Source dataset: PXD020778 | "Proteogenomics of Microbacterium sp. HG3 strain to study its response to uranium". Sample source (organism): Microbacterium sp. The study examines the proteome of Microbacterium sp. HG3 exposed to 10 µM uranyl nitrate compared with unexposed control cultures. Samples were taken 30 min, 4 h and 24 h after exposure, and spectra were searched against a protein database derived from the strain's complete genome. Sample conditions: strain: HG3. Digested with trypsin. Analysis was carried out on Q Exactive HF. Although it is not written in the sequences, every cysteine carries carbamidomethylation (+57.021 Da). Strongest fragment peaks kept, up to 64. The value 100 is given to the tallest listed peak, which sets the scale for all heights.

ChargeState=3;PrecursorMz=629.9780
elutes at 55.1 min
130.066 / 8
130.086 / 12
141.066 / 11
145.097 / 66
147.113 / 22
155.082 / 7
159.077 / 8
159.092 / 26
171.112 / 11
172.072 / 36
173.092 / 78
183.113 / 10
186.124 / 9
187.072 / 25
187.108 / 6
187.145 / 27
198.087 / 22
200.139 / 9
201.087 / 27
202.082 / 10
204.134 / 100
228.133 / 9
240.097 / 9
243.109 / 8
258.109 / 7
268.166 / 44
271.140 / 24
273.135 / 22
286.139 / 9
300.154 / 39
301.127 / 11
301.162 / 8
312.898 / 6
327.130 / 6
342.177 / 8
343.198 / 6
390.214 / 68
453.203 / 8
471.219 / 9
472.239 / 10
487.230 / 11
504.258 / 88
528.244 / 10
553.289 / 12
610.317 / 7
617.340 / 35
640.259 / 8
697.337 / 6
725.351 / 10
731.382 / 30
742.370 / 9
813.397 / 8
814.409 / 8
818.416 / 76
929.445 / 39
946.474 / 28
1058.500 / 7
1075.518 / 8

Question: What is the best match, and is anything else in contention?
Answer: ATIGEVGNAEQSNINWGK (prob. 0.99)

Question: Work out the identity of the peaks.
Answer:
130.086 y1-NH3
145.097 a2
147.113 y1
155.082 b2-H2O
159.077 internal GE-CO
159.092 Imm-W
171.112 internal IG
172.072 internal GN
173.092 b2
186.124 y2-H2O
187.072 internal GE
187.108 y2-NH3
200.139 internal NI-CO
201.087 internal AE
202.082 internal SN
204.134 y2
228.133 internal NI
240.097 internal EQ-H2O
243.109 internal GNA
258.109 internal EQ
268.166 b3-H2O
271.140 internal VGN
273.135 internal NW-CO
286.139 internal GEV
300.154 internal IGE
301.127 internal NW
342.177 internal NIN
343.198 b4
390.214 y3
472.239 b5
487.230 y4-NH3
504.258 y4
610.317 b7-H2O
617.340 y5
725.351 b8-NH3
731.382 y6
742.370 b8
818.416 y7
929.445 y8-NH3
946.474 y8
1058.500 y9-NH3
1075.518 y9